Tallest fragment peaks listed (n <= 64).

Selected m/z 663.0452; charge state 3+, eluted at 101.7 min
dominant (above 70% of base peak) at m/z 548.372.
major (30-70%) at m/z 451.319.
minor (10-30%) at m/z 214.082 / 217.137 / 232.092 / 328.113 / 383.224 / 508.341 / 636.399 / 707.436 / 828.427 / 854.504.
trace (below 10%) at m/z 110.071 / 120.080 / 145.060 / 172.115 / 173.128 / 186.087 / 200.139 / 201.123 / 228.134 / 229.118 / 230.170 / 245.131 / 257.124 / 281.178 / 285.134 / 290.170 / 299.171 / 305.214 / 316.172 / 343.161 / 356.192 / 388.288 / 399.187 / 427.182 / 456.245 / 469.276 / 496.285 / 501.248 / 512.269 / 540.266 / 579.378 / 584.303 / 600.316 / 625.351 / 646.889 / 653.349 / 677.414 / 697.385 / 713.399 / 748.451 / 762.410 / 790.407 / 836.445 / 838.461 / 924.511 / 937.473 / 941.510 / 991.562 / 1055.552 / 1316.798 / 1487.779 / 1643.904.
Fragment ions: 451.319 [y1 +K[TMTpro]], 548.372 [y2 +P], 677.414 [y3 +E], 748.451 [y4 +A], 245.131 [b2 +MI], 316.172 [b3 +A], 501.248 [b5 +GQ], 600.316 [b6 +V], 713.399 [b7 +L], 828.427 [b8 +D], 941.510 [b9 +I], 1055.552 [b10 +N], 217.137 [a2], 186.087 [internal GQ], 200.139 [internal QV-CO], 201.123 [internal LD-CO], 228.134 [internal QV], 229.118 [internal LD], 257.124 [internal AGQ], 299.171 [internal NLA], 343.161 [internal DIN], 356.192 [internal AGQV], 456.245 [internal QVLD], 305.214 [intact tag]
Ranking:
  MIAGQVLDINLAAEPK[TMTpro] (prob. 0.99)
Molecular formula: C82[13C]7H152N20[15N]2O26S | Calculated mass: 1986.1144 Da | Precursor mass error: -0.3 ppm | Explained intensity: 49% | Cleavages seen: 12 of 15 | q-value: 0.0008 | Neutral mass: 1986.114 Da | Residues the ladder does not order: M1-I2, G4-Q5, L11-A12

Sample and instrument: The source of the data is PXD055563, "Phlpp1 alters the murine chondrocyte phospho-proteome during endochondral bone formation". The sample was prepared from Mus musculus. Sample details: material: chondrocytes; extract: total protein (unenriched); fraction: 03. Cleavage enzyme: trypsin. MS/MS acquired on Orbitrap Fusion Lumos.